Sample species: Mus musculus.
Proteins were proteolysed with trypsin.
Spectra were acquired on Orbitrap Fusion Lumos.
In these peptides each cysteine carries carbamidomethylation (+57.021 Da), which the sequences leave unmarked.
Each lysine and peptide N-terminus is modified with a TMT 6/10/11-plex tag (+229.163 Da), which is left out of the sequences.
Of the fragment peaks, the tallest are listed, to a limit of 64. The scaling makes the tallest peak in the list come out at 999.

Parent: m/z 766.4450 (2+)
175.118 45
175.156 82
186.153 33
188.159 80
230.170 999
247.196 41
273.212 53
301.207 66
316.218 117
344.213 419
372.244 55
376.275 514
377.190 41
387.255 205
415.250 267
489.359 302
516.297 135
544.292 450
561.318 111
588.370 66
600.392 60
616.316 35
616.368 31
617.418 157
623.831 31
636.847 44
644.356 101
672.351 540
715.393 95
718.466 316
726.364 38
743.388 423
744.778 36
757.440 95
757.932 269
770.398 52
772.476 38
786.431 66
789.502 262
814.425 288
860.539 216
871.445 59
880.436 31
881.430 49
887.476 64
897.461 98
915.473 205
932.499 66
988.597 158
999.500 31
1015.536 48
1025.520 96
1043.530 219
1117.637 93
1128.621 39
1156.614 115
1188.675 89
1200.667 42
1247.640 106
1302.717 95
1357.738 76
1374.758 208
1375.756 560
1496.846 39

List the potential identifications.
{"NAEQAATQLK": 0.99}

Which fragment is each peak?
230.170 tag ion, 316.218 a1, 344.213 b1, 376.275 y1, 387.255 a2, 415.250 b2, 489.359 y2, 516.297 a3, 544.292 b3, 600.392 y3-NH3, 617.418 y3, 644.356 a4, 672.351 b4, 715.393 a5, 718.466 y4, 726.364 b5-NH3, 743.388 b5, 757.440 parent-H2O(2+), 757.932 parent-NH3(2+), 772.476 y5-NH3, 786.431 a6, 789.502 y5, 814.425 b6, 860.539 y6, 887.476 a7, 897.461 b7-H2O, 915.473 b7, 988.597 y7, 1015.536 a8, 1025.520 b8-H2O, 1043.530 b8, 1117.637 y8, 1128.621 a9, 1156.614 b9, 1188.675 y9

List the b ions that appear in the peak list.
b1, b2, b3, b4, b5, b6, b7, b8 and b9.

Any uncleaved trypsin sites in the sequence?
Count: 0.